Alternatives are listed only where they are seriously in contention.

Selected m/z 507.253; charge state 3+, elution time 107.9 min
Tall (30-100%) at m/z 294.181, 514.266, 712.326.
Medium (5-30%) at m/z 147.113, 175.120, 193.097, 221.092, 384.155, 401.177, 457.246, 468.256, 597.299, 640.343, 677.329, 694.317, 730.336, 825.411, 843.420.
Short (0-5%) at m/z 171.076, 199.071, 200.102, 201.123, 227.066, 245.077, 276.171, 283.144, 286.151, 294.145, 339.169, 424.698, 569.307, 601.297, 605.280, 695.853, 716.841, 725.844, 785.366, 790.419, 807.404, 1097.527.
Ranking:
* ESLREDLYGYFK (high)
Mods: none
Formula: C70H102N16O22
Explained intensity: 87%
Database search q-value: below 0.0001
Neutral mass: 1518.737 Da
Order taken from the database: S2-D6
Marked peaks:
* 147.113 = y1
* 294.181 = y2
* 457.246 = y3
* 514.266 = y4
* 677.329 = y5
* 339.169 = y5^2
* 790.419 = y6
* 695.853 = y11^2
* 730.336 = b6
* 843.420 = b7
* 276.171 = y2-H2O
* 199.071 = b2-H2O
* 468.256 = b4-H2O
* 597.299 = b5-H2O
* 712.326 = b6-H2O
* 825.411 = b7-H2O
* 605.280 = b10-NH3^2
* 193.097 = internal YG-CO
* 201.123 = internal SL
* 221.092 = internal YG
* 227.066 = internal ED-H2O
* 245.077 = internal ED
* 286.151 = internal RE
* 384.155 = internal YGY
* 401.177 = internal RED

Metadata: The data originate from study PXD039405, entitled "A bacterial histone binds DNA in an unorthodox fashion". Experimental condition: organism: Bdellovibrio bacteriovorus; material: cells; extract: whole cell extract; method: Q Exactive, HCD, 120 min gradient. Proteins were cut into peptides with trypsin. MS2 fragmentation method: HCD.